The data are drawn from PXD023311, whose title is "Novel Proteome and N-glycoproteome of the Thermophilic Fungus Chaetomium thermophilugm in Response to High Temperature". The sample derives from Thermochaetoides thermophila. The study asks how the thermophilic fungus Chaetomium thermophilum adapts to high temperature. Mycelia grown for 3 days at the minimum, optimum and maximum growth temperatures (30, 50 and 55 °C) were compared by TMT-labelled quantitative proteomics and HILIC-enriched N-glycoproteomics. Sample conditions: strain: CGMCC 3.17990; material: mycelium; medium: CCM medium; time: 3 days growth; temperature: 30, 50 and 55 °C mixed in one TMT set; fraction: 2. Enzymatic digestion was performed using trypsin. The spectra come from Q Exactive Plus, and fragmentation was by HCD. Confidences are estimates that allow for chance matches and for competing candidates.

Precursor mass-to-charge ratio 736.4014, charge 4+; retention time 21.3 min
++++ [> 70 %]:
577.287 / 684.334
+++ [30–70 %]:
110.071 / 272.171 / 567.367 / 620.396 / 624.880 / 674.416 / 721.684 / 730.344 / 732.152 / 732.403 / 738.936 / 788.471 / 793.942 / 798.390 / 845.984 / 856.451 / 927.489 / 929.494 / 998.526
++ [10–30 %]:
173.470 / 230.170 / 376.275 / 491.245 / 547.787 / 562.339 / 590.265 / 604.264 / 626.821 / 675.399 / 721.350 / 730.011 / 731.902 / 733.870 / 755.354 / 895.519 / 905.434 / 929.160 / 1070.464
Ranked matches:
1) [TMT6plex]-RPAPEEEDVDVEVDTIK[TMT6plex]GEK[TMT6plex] | very likely
PTMs: a TMT 6/10/11-plex tag on the N-terminus, a TMT 6/10/11-plex tag on K17 and a TMT 6/10/11-plex tag on K20; Molecular formula: C119[13C]12H215N28[15N]3O44; Precursor mass error: -3.0 ppm; Share of listed intensity explained: 58%; From protein: LYR family protein (CTHT_0012300, G0S145); Protein positions: 90-109; Taxon: Chaetomium thermophilum; Observed mass: 2941.576 Da
Explained peaks:
376.275 → y1 +K[TMT6plex]
562.339 → y3 +GE
567.367 → y6++ +TIK[TMT6plex]
624.880 → y7++ +D
674.416 → y8++ +V
738.936 → y9++ +E
788.471 → y10++ +V
845.984 → y11++ +D
895.519 → y12++ +V
577.287 → b8++
626.821 → b9++ +V
684.334 → b10++ +D
733.870 → b11++ +V
798.390 → b12++ +E
905.434 → b14++ +VD
856.451 → b19+++
731.902 → p-H2O++++
732.152 → p-NH3++++
230.170 → cleaved tag
732.403 → p-NH3++++ 13C